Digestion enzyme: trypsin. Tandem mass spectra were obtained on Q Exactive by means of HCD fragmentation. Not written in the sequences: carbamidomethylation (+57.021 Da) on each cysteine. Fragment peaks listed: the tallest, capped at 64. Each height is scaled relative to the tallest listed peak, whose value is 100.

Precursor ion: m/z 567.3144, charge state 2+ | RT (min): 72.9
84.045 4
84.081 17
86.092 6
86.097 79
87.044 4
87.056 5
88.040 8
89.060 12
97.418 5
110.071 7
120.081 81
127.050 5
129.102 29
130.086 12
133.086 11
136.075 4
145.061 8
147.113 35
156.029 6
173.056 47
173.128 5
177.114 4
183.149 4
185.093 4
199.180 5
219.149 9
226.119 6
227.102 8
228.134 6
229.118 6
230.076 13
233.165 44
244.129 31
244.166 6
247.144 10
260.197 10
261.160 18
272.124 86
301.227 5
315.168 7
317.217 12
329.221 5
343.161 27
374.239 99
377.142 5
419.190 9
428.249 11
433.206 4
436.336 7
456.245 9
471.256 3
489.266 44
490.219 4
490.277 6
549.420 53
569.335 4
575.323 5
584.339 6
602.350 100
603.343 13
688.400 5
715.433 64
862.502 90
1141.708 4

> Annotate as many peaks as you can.
y1	147.113
y2	260.197
y3	317.217
y4	374.239
y5	489.266
y6	602.350
y7	715.433
y8	862.502
b2	173.056
b3	272.124
b4	419.190
y1-H2O	129.102
y1-NH3	130.086
y5-H2O	471.256
y6-H2O	584.339
a1	88.040
a2	145.061
a3	244.129
int VF-CO	219.149
int GGL	228.134
int LD	229.118
int DGG	230.076
int FI-CO	233.165
int VF	247.144
int FI	261.160
int LDGG	343.161
immonium K-NH3	84.081
immonium L/I	86.097
immonium F	120.081

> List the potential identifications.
{"DGVFILDGGLK": "confident"}

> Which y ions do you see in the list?
y1, y2, y3, y4, y5, y6, y7 and y8.

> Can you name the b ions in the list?
b2, b3 and b4.

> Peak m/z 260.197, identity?
The peak at m/z 260.197 comes from y2, that is, the last 2 residues (LK), charge 1+.